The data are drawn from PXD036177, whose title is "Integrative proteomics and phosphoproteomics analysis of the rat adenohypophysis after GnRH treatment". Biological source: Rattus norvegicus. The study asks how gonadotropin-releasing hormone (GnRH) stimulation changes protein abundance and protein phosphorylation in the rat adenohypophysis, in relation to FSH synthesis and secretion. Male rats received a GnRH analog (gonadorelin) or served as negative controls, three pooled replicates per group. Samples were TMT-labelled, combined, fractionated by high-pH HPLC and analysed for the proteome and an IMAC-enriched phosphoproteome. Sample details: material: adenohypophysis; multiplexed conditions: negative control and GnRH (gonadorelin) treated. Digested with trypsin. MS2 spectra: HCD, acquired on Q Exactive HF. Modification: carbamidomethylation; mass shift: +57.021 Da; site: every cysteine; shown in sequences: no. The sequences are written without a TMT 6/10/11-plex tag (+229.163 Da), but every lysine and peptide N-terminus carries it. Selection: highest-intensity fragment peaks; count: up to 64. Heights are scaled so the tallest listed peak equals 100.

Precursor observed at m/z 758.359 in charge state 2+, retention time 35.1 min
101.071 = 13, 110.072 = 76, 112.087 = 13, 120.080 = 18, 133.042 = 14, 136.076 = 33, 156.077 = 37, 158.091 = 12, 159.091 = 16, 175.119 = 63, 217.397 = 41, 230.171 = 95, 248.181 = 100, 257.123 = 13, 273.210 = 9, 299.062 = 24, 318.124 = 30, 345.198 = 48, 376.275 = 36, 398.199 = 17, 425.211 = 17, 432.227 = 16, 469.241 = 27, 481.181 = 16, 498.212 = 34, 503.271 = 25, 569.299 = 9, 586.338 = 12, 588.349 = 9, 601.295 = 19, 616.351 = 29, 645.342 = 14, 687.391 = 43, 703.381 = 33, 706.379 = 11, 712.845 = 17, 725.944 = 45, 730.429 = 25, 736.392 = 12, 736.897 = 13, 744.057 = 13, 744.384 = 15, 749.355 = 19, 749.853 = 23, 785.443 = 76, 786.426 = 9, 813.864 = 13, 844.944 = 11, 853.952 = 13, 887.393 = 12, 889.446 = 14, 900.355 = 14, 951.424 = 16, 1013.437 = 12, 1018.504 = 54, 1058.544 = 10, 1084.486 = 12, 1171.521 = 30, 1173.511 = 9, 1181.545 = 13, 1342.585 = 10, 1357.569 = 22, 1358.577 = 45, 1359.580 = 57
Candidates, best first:
1. DSALSWEYCR, probability 99%
Elemental formula: C63[13C]4H99N16[15N]O21S
Calculated monoisotopic mass: 1514.7027 Da
Matched intensity: 40%
Neutral mass: 1514.703 Da
Explained peaks: 112.087 imm R-NH3, 133.042 imm C(cam), 136.076 imm Y, 158.091 y1-NH3+, 159.091 imm W, 175.119 y1+, 230.171 cleaved tag, 318.124 y2-NH3+, 345.198 b1+, 432.227 b2+, 481.181 y3-NH3+, 498.212 y3+, 503.271 b3+, 616.351 b4+, 703.381 b5+, 749.355 parent-H2O++, 749.853 parent-NH3++, 889.446 b6+, 900.355 y6+, 1013.437 y7+, 1018.504 b7+, 1084.486 y8+, 1171.521 y9+, 1181.545 b8+